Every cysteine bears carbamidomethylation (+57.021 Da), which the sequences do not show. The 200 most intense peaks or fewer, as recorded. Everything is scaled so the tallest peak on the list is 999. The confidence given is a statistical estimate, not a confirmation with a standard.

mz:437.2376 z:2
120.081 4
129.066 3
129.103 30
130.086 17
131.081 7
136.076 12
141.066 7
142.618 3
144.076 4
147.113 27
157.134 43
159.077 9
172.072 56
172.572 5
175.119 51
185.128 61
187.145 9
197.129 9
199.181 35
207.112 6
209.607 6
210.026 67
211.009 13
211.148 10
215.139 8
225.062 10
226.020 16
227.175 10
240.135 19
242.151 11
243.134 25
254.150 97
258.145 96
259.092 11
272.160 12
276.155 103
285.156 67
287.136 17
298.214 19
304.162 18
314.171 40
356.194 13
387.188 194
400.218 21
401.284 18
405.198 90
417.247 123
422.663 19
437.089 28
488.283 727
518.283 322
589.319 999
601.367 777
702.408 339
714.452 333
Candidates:
  [Carbamyl]-GALALEEK (0.85)
  something else (0.15)
Mods: carbamylation on the N-terminus; Molecular formula: C37H64N10O14; Error: +0.3 ppm; Matched intensity: 50%; Cleavages seen: 6 of 7; Source protein: Myosin-9 (MYH9, P35579); Taxon: Homo sapiens; Measured neutral mass: 872.461 Da
Annotation:
129.103 → y1-H2O
130.086 → y1-NH3
144.076 → a2
147.113 → y1
157.134 → int(AL-CO)
172.072 → b2
185.128 → int(AL)
215.139 → int(LE-CO)
243.134 → int(LE)
258.145 → y2-H2O
259.092 → int(EE)
276.155 → y2
285.156 → b3
298.214 → int(LAL)
314.171 → int(ALE)
356.194 → b4
387.188 → y3-H2O
405.198 → y3
518.283 → y4
589.319 → y5
702.408 → y6

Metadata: Species of origin: Homo sapiens. Sample conditions: clinical group: ovarian cancer metastasis; extract: ECM enrichment, urea solubilization, trypsin digest. The protease here was trypsin. Mass spectrometer used: Q Exactive.